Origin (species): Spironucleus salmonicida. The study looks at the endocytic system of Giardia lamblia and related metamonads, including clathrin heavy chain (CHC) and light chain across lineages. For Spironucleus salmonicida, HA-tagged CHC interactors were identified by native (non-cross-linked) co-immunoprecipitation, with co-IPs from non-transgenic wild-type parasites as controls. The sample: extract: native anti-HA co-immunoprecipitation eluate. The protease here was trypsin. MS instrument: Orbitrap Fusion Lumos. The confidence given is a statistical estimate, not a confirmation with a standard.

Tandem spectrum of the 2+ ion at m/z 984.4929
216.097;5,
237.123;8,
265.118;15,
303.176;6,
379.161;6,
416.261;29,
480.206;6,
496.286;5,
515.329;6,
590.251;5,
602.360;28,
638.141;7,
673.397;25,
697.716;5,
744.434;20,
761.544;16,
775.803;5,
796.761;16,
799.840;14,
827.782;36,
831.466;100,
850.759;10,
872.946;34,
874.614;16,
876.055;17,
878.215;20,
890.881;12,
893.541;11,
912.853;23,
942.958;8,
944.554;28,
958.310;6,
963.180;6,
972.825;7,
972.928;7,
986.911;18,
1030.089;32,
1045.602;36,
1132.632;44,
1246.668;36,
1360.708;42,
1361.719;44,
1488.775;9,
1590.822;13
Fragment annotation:
| m/z | ion |
|---|---|
| 303.18 | y(2) |
| 416.26 | y(3) |
| 515.33 | y(4) |
| 602.36 | y(5) |
| 673.40 | y(6) |
| 744.43 | y(7) |
| 831.47 | y(8) |
| 944.55 | y(9) |
| 1045.60 | y(10) |
| 1132.63 | y(11) |
| 1246.67 | y(12) |
| 1360.71 | y(13) |
| 1488.78 | y(14) |
| 265.12 | b(2) |
| 379.16 | b(3) |
| 480.21 | b(4) |
| 590.25 | b(5)-H2O |
| 237.12 | a(2) |
| 216.10 | int(NT) |
| 1361.72 | y(13) iso1 |
Peptide call: TYNTQNNSTISAASVLQR, probability 99%
Modifications: none
Formula: C81H134N26O31
Monoisotopic mass: 1966.9708 Da
Error: +0.2 ppm
Matched intensity: 59%
Protein match: Intraflagellar transport protein 172 (SS50377_13884, V6LNU0)
Taxon: Spironucleus salmonicida
Precursor neutral mass: 1966.971 Da
Residues the ladder does not order: T1-Y2, Q17-R18